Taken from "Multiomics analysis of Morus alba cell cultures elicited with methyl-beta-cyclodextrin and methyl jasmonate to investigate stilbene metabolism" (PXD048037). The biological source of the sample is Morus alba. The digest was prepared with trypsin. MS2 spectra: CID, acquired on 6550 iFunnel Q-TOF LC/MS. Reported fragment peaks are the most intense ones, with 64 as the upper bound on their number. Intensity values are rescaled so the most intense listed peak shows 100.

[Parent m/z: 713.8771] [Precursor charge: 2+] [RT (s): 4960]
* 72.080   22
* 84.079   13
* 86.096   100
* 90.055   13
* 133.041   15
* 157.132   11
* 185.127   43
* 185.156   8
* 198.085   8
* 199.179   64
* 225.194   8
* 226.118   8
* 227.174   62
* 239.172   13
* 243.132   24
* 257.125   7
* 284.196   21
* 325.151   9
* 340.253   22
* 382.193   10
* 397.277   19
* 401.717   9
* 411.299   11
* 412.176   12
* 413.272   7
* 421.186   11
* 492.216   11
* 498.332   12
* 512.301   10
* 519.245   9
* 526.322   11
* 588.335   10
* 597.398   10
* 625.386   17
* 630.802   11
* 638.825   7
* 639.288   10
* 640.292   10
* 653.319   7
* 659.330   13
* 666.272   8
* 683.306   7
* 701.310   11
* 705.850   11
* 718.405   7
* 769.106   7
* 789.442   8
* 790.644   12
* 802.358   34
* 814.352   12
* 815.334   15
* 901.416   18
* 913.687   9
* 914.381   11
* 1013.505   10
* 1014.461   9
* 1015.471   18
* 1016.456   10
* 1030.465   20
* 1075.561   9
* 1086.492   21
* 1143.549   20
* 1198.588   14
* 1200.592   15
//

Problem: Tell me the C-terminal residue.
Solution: Lysine, i.e. K.

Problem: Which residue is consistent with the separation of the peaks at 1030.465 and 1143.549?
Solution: Gap: 113.084 | Match: leucine or isoleucine (L/I) | Residue mass: 113.084

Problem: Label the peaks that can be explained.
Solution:
- y3, 421.186
- y4, 492.216
- y5, 639.288
- y6, 802.358
- y7, 901.416
- y8, 1030.465
- y9, 1143.549
- b2, 185.127
- b3, 284.196
- b4, 397.277
- b5, 526.322
- b6, 625.386
- a2, 157.132
- immonium V, 72.080
- immonium K-17, 84.079
- immonium L/I, 86.096
- immonium C(cam), 133.041

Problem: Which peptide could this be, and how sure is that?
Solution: ALVLEVYFAC[Carbamidomethyl]NK, 99%

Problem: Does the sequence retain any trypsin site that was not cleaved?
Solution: No missed cleavages.

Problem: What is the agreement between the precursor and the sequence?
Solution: The theoretical m/z is 713.8736, which gives an error of +4.9 ppm.

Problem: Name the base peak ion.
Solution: m/z 86.096 is identified as immonium L/I, representing the immonium ion of leucine or isoleucine.